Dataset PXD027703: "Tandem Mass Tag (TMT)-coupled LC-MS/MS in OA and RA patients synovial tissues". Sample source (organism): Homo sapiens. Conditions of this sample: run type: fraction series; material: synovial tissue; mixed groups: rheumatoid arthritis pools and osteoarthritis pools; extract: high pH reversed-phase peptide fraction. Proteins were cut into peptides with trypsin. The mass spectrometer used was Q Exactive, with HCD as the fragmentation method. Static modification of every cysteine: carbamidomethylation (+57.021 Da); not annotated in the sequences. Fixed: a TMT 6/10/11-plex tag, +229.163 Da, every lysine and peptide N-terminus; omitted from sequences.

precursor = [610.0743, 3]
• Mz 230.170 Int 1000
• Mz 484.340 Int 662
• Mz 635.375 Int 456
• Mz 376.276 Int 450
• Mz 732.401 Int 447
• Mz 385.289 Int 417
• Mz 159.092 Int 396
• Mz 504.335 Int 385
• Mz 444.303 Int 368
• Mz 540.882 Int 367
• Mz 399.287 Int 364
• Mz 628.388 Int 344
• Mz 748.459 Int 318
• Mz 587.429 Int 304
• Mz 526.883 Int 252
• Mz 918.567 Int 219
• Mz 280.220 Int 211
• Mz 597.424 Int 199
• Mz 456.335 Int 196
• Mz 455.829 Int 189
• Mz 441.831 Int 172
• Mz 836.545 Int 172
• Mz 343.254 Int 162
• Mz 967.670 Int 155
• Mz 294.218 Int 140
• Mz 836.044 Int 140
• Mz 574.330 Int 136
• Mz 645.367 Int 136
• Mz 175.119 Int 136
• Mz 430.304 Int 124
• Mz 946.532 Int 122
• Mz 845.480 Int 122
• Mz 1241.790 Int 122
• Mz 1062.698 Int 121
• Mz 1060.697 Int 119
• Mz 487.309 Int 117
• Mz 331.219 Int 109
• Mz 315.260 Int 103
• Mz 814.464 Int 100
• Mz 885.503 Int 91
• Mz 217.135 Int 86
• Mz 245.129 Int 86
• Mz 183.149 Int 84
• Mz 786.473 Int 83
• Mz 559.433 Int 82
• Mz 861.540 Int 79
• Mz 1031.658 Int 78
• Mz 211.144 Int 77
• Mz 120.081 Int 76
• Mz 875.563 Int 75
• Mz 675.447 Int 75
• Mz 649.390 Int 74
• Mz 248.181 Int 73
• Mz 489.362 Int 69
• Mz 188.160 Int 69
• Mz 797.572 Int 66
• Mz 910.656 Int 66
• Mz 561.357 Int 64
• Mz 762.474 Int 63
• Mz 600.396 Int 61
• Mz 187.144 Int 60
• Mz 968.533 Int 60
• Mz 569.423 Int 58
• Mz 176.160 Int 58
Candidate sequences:
#1 KPIIGILMQK (confidence 99%)
Modified residues: only the fixed ones
Chemical formula: C77[13C]12H157N16[15N]3O18S
Monoisotopic mass: 1827.1988 Da
Precursor mass error: +1.2 ppm
Bonds covered: 8 of 9
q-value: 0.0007
Neutral mass: 1827.201 Da
Labelled peaks: 183.149 = internal-PI-CO; 211.144 = internal-PI; 230.170 = tag ion; 294.218 = b1++; 376.276 = y1; 399.287 = b3++; 455.829 = b4++; 456.335 = b4++ isotope; 484.340 = b5++; 487.309 = y2-NH3; 504.335 = y2; 540.882 = b6++; 559.433 = a1; 587.429 = b1; 597.424 = b7++; 635.375 = y3; 748.459 = y4; 797.572 = b3; 861.540 = y5; 910.656 = b4; 918.567 = y6; 967.670 = b5; 1031.658 = y7; 1241.790 = y9